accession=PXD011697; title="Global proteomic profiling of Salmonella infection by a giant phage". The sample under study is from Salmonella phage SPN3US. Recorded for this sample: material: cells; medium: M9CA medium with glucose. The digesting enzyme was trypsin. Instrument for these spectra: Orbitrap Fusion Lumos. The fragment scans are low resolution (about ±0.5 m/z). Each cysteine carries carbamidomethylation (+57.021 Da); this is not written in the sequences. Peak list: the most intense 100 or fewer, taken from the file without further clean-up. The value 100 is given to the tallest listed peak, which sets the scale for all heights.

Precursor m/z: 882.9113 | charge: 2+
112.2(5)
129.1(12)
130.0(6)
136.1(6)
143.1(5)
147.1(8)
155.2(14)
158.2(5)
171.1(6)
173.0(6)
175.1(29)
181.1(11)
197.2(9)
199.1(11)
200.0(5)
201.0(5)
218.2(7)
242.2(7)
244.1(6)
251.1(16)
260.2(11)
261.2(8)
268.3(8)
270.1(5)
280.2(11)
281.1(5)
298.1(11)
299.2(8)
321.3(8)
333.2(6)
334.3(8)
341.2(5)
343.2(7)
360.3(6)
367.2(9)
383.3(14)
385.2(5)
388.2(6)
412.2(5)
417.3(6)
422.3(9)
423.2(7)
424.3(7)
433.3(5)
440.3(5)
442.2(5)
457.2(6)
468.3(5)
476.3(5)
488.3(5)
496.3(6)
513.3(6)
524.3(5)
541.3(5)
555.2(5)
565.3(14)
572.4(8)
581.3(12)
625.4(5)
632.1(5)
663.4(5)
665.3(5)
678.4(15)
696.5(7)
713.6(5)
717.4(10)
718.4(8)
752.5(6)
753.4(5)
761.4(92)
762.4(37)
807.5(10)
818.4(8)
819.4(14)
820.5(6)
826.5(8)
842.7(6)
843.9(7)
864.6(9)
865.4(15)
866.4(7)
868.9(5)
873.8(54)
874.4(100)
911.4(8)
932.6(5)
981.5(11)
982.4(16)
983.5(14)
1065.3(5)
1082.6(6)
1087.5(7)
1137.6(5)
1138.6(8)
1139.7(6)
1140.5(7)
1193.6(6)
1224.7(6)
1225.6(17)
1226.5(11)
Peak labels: 175.1: y1 +R; 565.3: y5; 678.4: y6 +I; 807.5: y7 +E; 1193.6: y10 +QEE; 761.4: y13^2+ +GRD; 244.1: b2 +QD; 457.2: b4 +GR; 572.4: b5 +D; 1087.5: b9; 158.2: y1-NH3; 321.3: y2-NH3; 433.3: y3-H2O; 440.3: b4-NH3; 555.2: b5-NH3; 873.8: precursor-H2O^2+; 136.1: imm(Y)
Peptide call: QDGRDQEEEIGGLYR
P(correct): 99%
Modified residues: none | Elemental formula: C72H113N23O29 | Cleavages seen: 7 of 14 | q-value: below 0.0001 | Protein match: Putative DNA-directed RNA polymerase beta subunit 4 (SPN3US_0240, G5DEY3) | Protein's organism: Salmonella phage | Measured neutral mass: 1763.808 Da